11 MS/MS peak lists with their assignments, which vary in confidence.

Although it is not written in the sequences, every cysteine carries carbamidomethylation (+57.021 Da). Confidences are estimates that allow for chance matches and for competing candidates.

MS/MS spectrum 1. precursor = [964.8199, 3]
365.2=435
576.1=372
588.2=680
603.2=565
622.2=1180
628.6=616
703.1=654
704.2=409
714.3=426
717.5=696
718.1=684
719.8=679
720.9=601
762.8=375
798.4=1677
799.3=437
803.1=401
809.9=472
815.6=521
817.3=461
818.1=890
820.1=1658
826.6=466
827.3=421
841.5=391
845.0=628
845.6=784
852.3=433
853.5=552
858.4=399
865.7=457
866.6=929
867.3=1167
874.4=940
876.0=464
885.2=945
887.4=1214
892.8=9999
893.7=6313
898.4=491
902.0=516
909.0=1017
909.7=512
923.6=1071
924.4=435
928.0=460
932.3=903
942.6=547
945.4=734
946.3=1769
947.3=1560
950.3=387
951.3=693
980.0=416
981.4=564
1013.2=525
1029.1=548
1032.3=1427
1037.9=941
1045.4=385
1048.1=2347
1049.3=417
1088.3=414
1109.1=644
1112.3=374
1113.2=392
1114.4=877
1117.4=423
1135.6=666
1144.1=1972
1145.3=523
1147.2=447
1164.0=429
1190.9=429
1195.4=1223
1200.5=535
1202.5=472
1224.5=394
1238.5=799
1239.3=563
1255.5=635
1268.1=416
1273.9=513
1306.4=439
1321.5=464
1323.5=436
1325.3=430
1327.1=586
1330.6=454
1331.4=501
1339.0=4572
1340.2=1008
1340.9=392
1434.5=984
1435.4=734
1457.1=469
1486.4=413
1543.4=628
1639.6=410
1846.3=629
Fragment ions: [(603.2, "y5"), (946.3, "y8 +ETL"), (1238.5, "y10 +YE"), (1434.5, "y12 +PV"), (932.3, "y16++"), (1339.0, "y23++"), (892.8, "y23+++"), (1037.9, "b18++"), (818.1, "b15-H2O++"), (1435.4, "y12 13C")]
Sequences that fit: {"TIPLEIM(ox)VDGDKQPVYEETLEELGR via the M+2 peak": 0.90, "TIPLEIM(ox)VDGDKQ(deam)PVYEETLEELGR via the M+1 peak": 0.05}
Source protein: peptidylprolyl isomerase (KP509_32G007000, A0A8T2QSX5)

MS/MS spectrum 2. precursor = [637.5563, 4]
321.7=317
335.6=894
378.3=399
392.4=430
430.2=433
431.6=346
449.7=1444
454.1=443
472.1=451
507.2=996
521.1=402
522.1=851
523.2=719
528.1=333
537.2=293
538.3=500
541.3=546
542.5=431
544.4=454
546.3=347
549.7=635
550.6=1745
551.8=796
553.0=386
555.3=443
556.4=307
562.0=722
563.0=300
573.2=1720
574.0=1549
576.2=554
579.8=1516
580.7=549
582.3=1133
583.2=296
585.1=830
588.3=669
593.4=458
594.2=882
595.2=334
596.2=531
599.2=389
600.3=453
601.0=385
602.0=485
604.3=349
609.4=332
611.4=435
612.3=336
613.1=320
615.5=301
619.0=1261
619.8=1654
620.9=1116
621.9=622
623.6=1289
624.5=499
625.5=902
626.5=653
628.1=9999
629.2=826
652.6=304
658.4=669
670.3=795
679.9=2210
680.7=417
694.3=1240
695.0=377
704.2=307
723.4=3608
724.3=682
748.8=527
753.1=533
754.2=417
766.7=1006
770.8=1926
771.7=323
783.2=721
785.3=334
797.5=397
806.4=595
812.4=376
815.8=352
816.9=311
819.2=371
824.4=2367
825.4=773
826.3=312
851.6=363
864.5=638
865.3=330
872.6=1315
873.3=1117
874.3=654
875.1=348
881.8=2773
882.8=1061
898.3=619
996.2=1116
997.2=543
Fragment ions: [(430.2, "y4"), (579.8, "y10++"), (679.9, "y12++ +SL"), (723.4, "y13++ +S"), (824.4, "y15++ +DS"), (881.8, "y16++ +D"), (573.2, "b5"), (670.3, "b6 +P"), (335.6, "b6++"), (449.7, "b8++ +LD"), (507.2, "b9++ +D"), (594.2, "b11++ +SS"), (694.3, "b13++ +SL"), (628.1, "b17+++")]
Sequences that fit: {"KLEDSPLDDSSSLLHEDSFPEGK via the M+2 peak": 0.99}
Source protein: Cytidyltransferase-like domain-containing protein (KP509_16G077600, A0A8T2T5W4)

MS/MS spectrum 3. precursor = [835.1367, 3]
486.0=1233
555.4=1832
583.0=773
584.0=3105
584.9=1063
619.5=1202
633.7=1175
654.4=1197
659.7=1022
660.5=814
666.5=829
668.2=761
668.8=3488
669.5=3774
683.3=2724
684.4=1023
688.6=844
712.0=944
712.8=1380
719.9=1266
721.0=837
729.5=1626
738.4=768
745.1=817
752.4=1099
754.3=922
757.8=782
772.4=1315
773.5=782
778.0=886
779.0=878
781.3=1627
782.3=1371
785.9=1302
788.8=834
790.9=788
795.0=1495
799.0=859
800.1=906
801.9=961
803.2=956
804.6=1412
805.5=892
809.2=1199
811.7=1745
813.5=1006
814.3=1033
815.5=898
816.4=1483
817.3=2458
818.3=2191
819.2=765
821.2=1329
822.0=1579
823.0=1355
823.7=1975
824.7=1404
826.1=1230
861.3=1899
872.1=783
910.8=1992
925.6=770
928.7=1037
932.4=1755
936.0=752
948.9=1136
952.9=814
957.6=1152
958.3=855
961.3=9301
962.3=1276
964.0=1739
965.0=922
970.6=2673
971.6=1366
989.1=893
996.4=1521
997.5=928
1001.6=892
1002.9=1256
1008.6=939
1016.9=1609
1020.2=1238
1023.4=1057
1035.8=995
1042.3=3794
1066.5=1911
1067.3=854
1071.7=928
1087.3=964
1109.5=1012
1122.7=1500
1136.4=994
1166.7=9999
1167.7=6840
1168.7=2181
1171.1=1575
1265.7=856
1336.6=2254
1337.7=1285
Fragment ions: [(970.6, "y9"), (1166.7, "y11 +PV"), (584.0, "y11++"), (1265.7, "y12 +V"), (633.7, "y12++"), (910.8, "y17++"), (1002.9, "y19++ +AI"), (683.3, "b6"), (754.3, "b7 +A"), (996.4, "b9 +NQ"), (1109.5, "b10 +L"), (619.5, "b11++ +Q"), (1336.6, "b12 +V"), (668.8, "b12++"), (757.8, "b14-H2O++"), (684.4, "b6 13C"), (971.6, "y9 13C"), (997.5, "b9 13C"), (1167.7, "y11 13C"), (1337.7, "b12 13C")]
Sequences that fit: {"QLQEAIANQLQVPVPAQVISIDK via the M+1 peak": 0.85}
Source protein: MPN domain-containing protein (KP509_38G000800, A0A8T2Q1B5)

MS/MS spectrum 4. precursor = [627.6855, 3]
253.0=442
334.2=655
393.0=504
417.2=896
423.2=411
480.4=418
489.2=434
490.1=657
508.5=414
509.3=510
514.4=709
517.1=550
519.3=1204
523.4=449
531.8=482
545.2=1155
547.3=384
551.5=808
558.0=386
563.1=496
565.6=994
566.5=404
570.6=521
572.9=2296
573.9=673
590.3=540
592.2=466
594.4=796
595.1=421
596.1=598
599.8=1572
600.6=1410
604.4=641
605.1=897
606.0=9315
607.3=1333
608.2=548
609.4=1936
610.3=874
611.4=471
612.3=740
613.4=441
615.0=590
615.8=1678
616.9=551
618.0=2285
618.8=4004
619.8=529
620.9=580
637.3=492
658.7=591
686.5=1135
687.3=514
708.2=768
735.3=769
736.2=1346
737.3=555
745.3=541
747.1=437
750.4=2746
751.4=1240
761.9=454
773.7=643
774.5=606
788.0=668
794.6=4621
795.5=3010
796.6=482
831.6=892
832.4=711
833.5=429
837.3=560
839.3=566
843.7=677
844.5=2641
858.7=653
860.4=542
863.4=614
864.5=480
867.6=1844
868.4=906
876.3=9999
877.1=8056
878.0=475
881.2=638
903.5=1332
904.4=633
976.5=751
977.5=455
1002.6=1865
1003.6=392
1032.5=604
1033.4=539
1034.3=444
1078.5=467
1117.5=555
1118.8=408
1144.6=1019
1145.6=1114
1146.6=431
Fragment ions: [(750.4, "y7"), (863.4, "y8 +I"), (976.5, "y9 +L"), (1144.6, "y11 +PA"), (572.9, "y11++"), (686.5, "y13++ +VK"), (794.6, "y15++ +SE"), (876.3, "y16++ +Y"), (607.3, "b5"), (735.3, "b6 +K"), (832.4, "b7 +P"), (417.2, "b7++"), (903.5, "b8 +A"), (565.6, "b10++ +LI"), (831.6, "b15++"), (608.2, "b5 13C"), (751.4, "y7 13C"), (833.5, "b7 13C"), (904.4, "b8 13C"), (977.5, "y9 13C")]
Sequences that fit: {"KYSEVKPALINM(ox)VTAAK via the M+2 peak": 0.99}
Source protein: 5-methyltetrahydropteroyltriglutamate--homocysteine S-methyltransferase (KP509_12G086700, A0A8T2TNS2)

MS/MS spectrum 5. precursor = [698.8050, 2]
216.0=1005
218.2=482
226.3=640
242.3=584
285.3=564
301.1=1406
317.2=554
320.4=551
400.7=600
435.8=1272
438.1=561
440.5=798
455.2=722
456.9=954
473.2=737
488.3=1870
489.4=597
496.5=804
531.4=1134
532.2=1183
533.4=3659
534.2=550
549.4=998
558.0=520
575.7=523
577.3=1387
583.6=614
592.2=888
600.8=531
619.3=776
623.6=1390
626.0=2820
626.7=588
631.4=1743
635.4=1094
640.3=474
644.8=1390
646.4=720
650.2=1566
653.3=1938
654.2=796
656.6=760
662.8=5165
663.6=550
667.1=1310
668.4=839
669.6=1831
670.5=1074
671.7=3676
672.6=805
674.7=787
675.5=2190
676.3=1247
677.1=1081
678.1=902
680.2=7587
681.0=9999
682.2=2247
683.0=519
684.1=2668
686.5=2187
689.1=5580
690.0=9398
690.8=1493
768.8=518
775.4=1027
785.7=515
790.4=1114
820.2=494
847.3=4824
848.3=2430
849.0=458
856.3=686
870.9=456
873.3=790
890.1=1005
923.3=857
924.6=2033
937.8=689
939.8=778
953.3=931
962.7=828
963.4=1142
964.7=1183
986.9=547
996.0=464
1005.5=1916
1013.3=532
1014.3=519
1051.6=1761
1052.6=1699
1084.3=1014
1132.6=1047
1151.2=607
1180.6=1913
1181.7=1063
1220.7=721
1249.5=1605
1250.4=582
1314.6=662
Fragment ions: [(675.5, "y7"), (790.4, "y8 +D"), (847.3, "y9 +G"), (1051.6, "y11 +GF"), (1180.6, "y12 +E"), (216.0, "b2 +NT"), (549.4, "b5 +EGF"), (1249.5, "b13"), (532.2, "b5-NH3"), (1132.6, "b12-H2O"), (317.2, "a3"), (689.1, "precursor-H2O++"), (676.3, "y7 13C"), (848.3, "y9 13C"), (1181.7, "y12 13C"), (1250.4, "b13 13C")]
Sequences that fit: {"NTEGFGDGEGADVK via the M+1 peak": 0.99}
Source protein: Rhamnogalacturonan endolyase (KP509_18G076800, A0A8T2SVP7)

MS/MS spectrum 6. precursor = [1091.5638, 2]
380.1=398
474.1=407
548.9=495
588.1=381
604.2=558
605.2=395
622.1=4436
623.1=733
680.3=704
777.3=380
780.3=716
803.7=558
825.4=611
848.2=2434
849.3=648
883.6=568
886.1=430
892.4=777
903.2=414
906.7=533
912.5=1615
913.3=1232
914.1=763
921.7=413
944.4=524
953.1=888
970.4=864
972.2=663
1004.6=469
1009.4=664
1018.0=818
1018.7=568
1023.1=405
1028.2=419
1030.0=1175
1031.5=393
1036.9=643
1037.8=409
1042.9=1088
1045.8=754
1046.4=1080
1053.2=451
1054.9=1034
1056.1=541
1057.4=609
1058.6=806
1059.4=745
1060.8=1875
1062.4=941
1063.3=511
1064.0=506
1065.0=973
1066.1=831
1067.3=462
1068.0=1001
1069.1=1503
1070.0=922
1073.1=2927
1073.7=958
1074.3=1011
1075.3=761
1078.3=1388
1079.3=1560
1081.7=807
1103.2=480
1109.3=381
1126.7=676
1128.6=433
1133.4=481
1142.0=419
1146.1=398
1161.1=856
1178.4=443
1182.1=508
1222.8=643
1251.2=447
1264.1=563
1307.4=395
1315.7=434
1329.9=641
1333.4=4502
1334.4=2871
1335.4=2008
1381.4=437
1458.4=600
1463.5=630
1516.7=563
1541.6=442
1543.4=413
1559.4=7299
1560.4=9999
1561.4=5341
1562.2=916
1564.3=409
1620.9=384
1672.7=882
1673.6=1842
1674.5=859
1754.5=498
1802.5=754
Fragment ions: [(474.1, "y4"), (825.4, "y7 +TYS"), (1078.3, "y10 +PGV"), (1333.4, "y13 +PGT"), (1559.4, "y15 +PE"), (780.3, "y15++"), (1672.7, "y16 +I"), (1062.4, "y20++"), (380.1, "b4"), (622.1, "b6 +EI"), (848.2, "b8 +PE"), (1103.2, "b11 +PGT"), (1018.0, "b20++"), (1541.6, "y15-H2O"), (1081.7, "precursor-H2O++"), (623.1, "b6 13C"), (849.3, "b8 13C"), (1334.4, "y13 13C")]
Sequences that fit: {"GQGHEIPEPGTPGVTYSTLLK via the M+1 peak": 0.99}
Source protein: heme oxygenase (biliverdin-producing) (KP509_35G031700, A0A8T2QF15)

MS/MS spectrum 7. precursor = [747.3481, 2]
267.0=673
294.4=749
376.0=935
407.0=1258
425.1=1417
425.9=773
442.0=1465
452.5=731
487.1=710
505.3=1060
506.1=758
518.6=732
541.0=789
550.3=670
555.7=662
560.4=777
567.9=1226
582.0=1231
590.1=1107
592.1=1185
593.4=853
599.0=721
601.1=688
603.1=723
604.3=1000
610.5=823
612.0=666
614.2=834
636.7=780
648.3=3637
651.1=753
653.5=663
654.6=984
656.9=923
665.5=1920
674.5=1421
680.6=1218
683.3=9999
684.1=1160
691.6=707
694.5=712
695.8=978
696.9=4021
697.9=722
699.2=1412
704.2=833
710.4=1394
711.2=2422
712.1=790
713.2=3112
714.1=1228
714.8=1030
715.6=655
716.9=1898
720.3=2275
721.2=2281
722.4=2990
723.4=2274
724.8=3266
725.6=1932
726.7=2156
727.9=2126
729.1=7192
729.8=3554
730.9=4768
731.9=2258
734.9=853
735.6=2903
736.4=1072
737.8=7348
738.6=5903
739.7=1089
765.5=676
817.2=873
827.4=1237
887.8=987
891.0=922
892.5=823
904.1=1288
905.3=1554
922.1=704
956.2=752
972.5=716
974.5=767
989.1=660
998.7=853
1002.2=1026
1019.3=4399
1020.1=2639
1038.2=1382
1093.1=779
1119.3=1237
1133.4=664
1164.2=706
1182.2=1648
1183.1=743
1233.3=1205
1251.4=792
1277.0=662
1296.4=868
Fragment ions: [(376.0, "y4"), (505.3, "y5 +E"), (604.3, "y6 +V"), (1019.3, "y9 +DYH"), (648.3, "y11++ +LY"), (696.9, "y12++ +P"), (590.1, "b5"), (1233.3, "b10"), (1020.1, "y9 13C")]
Sequences that fit: {"TPLYDYHVEN(deam)GGK": 0.95}
Mass error: -1.2 ppm
Source protein: Aminomethyltransferase (KP509_22G062500, A0A8T2S6V1)

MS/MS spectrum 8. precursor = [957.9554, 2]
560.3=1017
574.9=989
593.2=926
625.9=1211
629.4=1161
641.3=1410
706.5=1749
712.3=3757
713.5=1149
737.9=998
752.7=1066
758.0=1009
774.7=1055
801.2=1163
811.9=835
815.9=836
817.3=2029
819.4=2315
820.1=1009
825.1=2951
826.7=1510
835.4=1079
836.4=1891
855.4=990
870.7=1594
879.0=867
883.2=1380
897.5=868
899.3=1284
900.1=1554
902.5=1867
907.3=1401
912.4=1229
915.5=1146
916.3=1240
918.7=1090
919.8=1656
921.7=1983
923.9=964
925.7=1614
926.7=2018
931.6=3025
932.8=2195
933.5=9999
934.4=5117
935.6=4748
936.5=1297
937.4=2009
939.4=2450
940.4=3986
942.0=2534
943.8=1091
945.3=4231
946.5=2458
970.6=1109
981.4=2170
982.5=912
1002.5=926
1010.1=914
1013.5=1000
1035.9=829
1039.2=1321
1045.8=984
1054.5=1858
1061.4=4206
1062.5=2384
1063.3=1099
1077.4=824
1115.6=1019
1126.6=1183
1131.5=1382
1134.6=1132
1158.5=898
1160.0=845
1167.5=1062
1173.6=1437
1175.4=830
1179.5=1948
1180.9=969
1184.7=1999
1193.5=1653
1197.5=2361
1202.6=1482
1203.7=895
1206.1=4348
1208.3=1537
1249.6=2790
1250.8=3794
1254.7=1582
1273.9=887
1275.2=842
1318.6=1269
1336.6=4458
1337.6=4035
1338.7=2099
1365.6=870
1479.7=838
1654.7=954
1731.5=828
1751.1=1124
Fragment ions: [(836.4, "y8"), (933.5, "y9 +P"), (1061.4, "y10 +Q"), (1249.6, "y12 +GM"), (1336.6, "y13 +S"), (981.4, "b9"), (1193.5, "b11 +PD"), (1365.6, "b13 +TA"), (1318.6, "y13-H2O"), (560.3, "b5-H2O"), (835.4, "b8-H2O"), (1175.4, "b11-H2O"), (819.4, "y8-NH3 or y16++"), (934.4, "y9 13C"), (982.5, "b9 13C"), (1062.5, "y10 13C"), (1337.6, "y13 13C")]
Sequences that fit: {"FESTLSGMQPDTALAM(ox)AK via the M+1 peak": 0.90}
Source protein: AB hydrolase-1 domain-containing protein (KP509_25G039400, A0A8T2RPL1)

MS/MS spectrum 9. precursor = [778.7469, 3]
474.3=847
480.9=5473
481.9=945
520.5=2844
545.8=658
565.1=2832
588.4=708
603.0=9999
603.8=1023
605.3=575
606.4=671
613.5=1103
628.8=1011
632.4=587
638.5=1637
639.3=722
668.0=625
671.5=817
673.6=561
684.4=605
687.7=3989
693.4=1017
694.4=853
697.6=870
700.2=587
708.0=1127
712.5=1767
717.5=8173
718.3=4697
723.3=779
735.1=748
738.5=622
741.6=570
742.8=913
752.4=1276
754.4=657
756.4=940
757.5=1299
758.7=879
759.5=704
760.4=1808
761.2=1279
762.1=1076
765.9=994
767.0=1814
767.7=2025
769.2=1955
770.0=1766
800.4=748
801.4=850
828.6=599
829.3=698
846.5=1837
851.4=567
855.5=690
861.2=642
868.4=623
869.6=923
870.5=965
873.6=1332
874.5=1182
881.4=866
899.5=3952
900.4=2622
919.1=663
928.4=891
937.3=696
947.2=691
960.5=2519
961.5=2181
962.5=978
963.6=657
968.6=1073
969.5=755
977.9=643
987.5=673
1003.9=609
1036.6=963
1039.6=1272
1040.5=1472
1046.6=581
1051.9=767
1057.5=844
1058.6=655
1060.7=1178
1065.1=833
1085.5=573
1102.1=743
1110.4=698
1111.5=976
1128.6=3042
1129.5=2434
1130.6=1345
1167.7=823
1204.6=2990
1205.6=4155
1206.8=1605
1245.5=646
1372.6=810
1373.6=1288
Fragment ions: [(606.4, "y5"), (693.4, "y6 +S"), (960.5, "y9 +PGL"), (480.9, "y9++"), (1204.6, "y11 +PF"), (603.0, "y11++"), (638.5, "y12++ +A"), (717.5, "y14++ +SA"), (767.0, "y15++ +V"), (1060.7, "y20++"), (800.4, "b7"), (899.5, "b8 +V"), (1057.5, "b10 +SA"), (1128.6, "b11 +A"), (565.1, "b11++"), (613.5, "b12++ +P"), (1372.6, "b13 +F"), (474.3, "y4-H2O"), (846.5, "y8-NH3"), (881.4, "b8-H2O"), (900.4, "b8 13C"), (1058.6, "b10 13C"), (1129.5, "b11 13C")]
Sequences that fit: {"IVDEETLVSAAPFPGLSNLGFR via the M+2 peak": 0.99}
Source protein: SMP-30/Gluconolactonase/LRE-like region domain-containing protein (KP509_22G062100, A0A8T2S8X6)

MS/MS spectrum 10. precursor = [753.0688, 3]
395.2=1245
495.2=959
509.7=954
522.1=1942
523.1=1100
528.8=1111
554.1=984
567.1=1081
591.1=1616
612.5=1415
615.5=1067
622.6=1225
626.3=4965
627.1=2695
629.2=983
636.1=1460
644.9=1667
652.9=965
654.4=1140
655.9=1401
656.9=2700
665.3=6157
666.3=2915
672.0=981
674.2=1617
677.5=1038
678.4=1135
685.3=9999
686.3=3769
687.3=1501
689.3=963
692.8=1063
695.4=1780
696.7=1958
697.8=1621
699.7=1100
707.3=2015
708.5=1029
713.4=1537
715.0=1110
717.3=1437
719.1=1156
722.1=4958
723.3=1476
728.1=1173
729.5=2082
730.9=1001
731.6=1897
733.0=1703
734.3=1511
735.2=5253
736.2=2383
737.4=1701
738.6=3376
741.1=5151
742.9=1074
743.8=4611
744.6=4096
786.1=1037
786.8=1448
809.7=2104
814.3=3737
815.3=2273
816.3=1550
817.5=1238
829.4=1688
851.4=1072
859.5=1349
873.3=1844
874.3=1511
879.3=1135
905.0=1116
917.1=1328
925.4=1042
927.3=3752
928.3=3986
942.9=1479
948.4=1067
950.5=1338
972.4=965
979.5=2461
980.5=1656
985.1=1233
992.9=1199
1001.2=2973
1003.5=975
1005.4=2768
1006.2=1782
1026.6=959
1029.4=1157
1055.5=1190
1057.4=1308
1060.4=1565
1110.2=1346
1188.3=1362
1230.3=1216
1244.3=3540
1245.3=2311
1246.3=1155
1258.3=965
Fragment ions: [(685.3, "y6"), (814.3, "y7 +E"), (927.3, "y8 +I"), (1026.6, "y9 +V"), (626.3, "y11++ +PQ"), (741.1, "y13++ +QT"), (629.2, "b5"), (1005.4, "b8 +M(ox)QT"), (1230.3, "b10 +PQ"), (665.3, "b11++ +V"), (722.1, "b12++ +I"), (1055.5, "b18++"), (686.3, "y6 13C"), (815.3, "y7 13C")]
Sequences that fit: {"SLLWEM(ox)QTPQVIEPSLLQK via the M+1 peak": 0.80}

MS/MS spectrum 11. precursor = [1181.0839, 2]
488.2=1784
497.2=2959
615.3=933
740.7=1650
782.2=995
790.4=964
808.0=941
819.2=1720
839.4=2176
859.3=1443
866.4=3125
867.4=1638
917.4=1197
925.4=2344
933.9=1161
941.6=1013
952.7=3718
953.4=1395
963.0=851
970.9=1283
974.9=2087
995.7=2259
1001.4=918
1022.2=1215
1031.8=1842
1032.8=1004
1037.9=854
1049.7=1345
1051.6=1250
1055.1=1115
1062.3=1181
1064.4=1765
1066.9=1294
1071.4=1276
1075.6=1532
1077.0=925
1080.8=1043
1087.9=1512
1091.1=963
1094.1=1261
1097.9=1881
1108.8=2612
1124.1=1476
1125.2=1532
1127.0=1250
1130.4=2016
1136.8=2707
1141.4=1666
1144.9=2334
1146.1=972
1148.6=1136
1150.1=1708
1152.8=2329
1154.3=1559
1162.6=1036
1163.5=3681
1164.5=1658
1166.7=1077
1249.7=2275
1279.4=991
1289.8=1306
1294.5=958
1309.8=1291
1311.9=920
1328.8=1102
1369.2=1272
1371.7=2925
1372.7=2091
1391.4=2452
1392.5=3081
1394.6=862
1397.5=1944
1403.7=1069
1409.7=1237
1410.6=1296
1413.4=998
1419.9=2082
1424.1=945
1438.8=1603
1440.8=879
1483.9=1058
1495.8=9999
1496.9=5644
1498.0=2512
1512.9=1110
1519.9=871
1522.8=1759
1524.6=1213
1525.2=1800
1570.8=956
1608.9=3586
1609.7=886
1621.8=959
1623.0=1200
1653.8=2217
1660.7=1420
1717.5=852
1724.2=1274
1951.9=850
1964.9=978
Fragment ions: [(497.2, "y4"), (839.4, "y8"), (952.7, "y9 +L"), (1051.6, "y10 +V"), (1309.8, "y12 +EE"), (1438.8, "y13 +E"), (1495.8, "y14 +G"), (1608.9, "y15 +I"), (1964.9, "y18 +ENL"), (1031.8, "y19++ +P"), (866.4, "b8"), (1409.7, "b13"), (1522.8, "b14 +L"), (1621.8, "b15 +V"), (1162.6, "y11-H2O"), (1163.5, "b11-H2O"), (1392.5, "b13-NH3"), (867.4, "b8 13C"), (1410.6, "b13 13C"), (1496.9, "y14 13C"), (1623.0, "b15 13C")]
Sequences that fit: {"DPSPENLIGEEEVLVATAPFPH": 0.99}
Mass error: -0.2 ppm
Source protein: SMP-30/Gluconolactonase/LRE-like region domain-containing protein (KP509_08G052000, A0A8T2UAG0)

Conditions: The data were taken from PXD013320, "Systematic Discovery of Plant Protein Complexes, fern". The sample is from Ceratopteris richardii. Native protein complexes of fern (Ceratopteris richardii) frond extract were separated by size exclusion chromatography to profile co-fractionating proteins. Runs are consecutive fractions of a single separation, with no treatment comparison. Enzymatic digestion was performed using trypsin. The mass spectrometer was Orbitrap Fusion. Fragment masses are of low resolution, good to about 0.5 m/z.